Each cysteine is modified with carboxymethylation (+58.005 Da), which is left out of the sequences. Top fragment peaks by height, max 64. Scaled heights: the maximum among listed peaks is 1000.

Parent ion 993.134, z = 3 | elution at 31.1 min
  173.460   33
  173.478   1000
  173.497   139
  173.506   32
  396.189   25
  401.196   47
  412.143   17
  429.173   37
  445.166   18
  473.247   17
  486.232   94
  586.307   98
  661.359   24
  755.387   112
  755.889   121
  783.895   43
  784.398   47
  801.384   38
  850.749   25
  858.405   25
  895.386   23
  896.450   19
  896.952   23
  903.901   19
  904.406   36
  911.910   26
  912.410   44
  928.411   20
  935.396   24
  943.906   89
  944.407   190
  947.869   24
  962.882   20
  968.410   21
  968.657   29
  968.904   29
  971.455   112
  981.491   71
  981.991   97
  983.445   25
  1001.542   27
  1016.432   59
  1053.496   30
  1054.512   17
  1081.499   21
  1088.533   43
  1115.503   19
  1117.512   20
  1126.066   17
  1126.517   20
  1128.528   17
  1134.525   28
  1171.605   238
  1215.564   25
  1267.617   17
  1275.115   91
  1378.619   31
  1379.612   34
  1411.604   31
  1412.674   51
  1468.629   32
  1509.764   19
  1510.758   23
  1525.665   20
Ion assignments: y13 = 1171.605; y17 2+ isotope = 755.889; y17 2+ = 755.387; y13 2+ = 586.307; y28 2+ = 1275.115; y18 2+ isotope = 784.398; y18 2+ = 783.895; b5 = 429.173; b20 2+ isotope = 904.406; b16 = 1468.629; b15 = 1411.604; y11 = 1001.542; P(ox)QGP internal = 396.189; y7 = 661.359; b10-H2O = 895.386; y17 isotope = 1510.758; y17 = 1509.764; b20 2+ = 903.901; b5-NH3 = 412.143
Ranking:
1. GDAGQP(ox)GEKGSP(ox)GP(ox)QGPP(ox)GAP(ox)GP(ox)GGISGITGAR - 35%
Measured neutral mass: 2976.380 Da

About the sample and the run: The sample was obtained from Sus scrofa. The sample: material: small intestinal submucosa; treatment: decellularized (commercial). The proteins had been digested by trypsin. The instrument in this experiment was Orbitrap Fusion.